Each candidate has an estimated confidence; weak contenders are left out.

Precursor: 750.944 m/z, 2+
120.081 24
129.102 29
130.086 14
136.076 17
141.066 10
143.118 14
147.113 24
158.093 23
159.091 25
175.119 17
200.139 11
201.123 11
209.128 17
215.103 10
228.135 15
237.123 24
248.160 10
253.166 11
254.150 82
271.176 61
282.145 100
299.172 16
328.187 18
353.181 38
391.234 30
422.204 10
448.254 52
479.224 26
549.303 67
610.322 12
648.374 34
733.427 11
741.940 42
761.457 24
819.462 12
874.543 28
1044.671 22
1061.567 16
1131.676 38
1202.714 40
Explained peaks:
  147.113 y1 +K
  391.234 y3 +PF
  448.254 y4 +G
  549.303 y5 +T
  648.374 y6 +V
  761.457 y7 +L
  874.543 y8 +L
  1131.676 y11 +SGL
  1202.714 y12 +A
  299.172 b2 +[Carbamidomethyl]-QL
  129.102 y1-H2O
  130.086 y1-NH3
  282.145 b2-NH3
  353.181 b3-NH3
  610.322 b6-NH3
  158.093 a1
  271.176 a2
  741.940 parent-H2O++
  201.123 int VT
  120.081 imm(F)
Best candidate: [Carbamidomethyl]-QLASGLLLVTGPFK (confidence 35%)
Observed mass: 1499.873 Da

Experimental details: Sample source (organism): Arabidopsis thaliana. Proteomics screen to find RNA G-quadruplex (rG4) binding proteins in Arabidopsis thaliana. Biotinylated rG4 bait or single-stranded RNA (for comparison) was used to pull down proteins from seedling lysate, with two biological repeats per bait. Experimental condition: material: 7-day-old seedling lysate. The digesting enzyme was trypsin. Acquisition instrument: Q Exactive HF-X.